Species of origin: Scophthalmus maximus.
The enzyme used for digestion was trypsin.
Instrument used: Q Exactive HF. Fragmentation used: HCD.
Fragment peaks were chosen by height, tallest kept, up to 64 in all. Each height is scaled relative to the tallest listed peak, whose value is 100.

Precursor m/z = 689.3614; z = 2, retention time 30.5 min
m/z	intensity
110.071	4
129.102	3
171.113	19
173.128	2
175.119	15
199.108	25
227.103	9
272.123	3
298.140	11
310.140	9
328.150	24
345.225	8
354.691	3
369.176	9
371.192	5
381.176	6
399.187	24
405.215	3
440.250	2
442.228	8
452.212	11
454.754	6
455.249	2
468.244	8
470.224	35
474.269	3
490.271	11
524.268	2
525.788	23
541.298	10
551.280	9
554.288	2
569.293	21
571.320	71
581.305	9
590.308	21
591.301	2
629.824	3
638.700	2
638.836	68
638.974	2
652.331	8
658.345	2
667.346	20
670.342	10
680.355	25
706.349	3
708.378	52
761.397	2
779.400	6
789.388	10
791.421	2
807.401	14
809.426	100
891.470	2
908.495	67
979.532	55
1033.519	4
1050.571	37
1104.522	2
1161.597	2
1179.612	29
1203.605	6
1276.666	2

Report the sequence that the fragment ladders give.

Precursor record: m/z 689.3614 | charge 2+ | neutral mass 1376.708 Da.

The y-ion series, read from the C-terminus, with a start of 19.018 (water plus a proton):
y1 175.119: +156.101 = R
y3 345.225: +170.106 = possibly A + V, or G + L/I (order not shown)
y4 474.269: +129.044 = E
y5 571.320: +97.051 = P
y6 708.378: +137.058 = H
y7 809.426: +101.048 = T
y8 908.495: +99.069 = V
y9 979.532: +71.037 = A
y10 1050.571: +71.039 = A
y11 1179.612: +129.041 = E
y12 1276.666: +97.054 = P
Going from the last y ion to the whole peptide (MH+): 101.05 = T

b-ion ladder, read starting at the N-terminus, from a single proton (1.007):
b2 199.108: +198.101 = possibly P + T (order not shown)
b3 328.150: +129.042 = E
b4 399.187: +71.037 = A
b5 470.224: +71.037 = A
b6 569.293: +99.069 = V
b7 670.342: +101.049 = T
b8 807.401: +137.059 = H
b(n) 1203.605: +396.204 = a gap (residues unknown)
MH+ - H2O - last b ion: 156.10 = R

Reading, N- to C-terminus: TPEAAVTHPE[gap 170.106]R (unresolved stretches are given as masses).

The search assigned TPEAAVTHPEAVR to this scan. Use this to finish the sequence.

170.106: AV, 170.106 by calculation
Calculated mass 1376.705 Da; observed 1376.708 Da.

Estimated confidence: 99%
Labelled peaks: 110.071 immonium H; 171.113 a2; 175.119 y1; 199.108 b2; 227.103 int. PE; 272.123 int. EAA; 298.140 int. PEA; 310.140 b3-H2O; 328.150 b3; 345.225 y3; 354.691 y6^2; 369.176 int. PEAA; 371.192 a4; 381.176 b4-H2O; 399.187 b4; 405.215 y7^2; 442.228 a5; 452.212 b5-H2O; 454.754 y8^2; 468.244 int. PEAAV; 470.224 b5; 474.269 y4; 490.271 y9^2; 525.788 y10^2; 541.298 a6; 551.280 b6-H2O; 554.288 y5-NH3; 569.293 b6; 571.320 y5; 581.305 y11-H2O^2; 590.308 y11^2; 638.836 y12^2; 652.331 b7-H2O; 670.342 b7; 680.355 prec-H2O^2; 708.378 y6; 779.400 a8; 789.388 b8-H2O; 791.421 y7-H2O; 807.401 b8; 809.426 y7; 891.470 y8-NH3; 908.495 y8; 979.532 y9; 1050.571 y10; 1161.597 y11-H2O; 1179.612 y11; 1203.605 b12; 1276.666 y12